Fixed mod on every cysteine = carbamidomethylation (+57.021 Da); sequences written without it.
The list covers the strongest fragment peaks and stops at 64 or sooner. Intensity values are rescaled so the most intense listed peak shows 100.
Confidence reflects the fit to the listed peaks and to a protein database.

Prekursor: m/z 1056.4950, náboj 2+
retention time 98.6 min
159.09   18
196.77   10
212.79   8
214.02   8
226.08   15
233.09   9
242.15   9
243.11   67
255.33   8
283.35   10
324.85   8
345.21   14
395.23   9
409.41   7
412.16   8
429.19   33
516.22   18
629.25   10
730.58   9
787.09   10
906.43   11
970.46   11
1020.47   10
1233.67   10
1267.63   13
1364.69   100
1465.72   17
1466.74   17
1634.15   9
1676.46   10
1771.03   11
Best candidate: NQWSMTPPTVNAYYNPTK
Estimated probability: 90%
Mods: none; Precursor mass error: -1.3 ppm; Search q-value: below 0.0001; Measured neutral mass: 2110.975 Da
Fragment matches: y3 = 345.21; y8 = 970.46; y11 = 1267.63; y12 = 1364.69; y13 = 1465.72; b2 = 243.11; b3 = 429.19; b4 = 516.22; b2-NH3 = 226.08; b3-NH3 = 412.16; b5-H2O = 629.25; internal-MT = 233.09; internal-PPTV = 395.23; imm W = 159.09

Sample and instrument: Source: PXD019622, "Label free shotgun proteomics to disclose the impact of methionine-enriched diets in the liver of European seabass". The specimen is from Dicentrarchus labrax. Recorded for this sample: material: liver; time: 85 days of feeding. The protease here was trypsin. The peptides were measured on Q Exactive.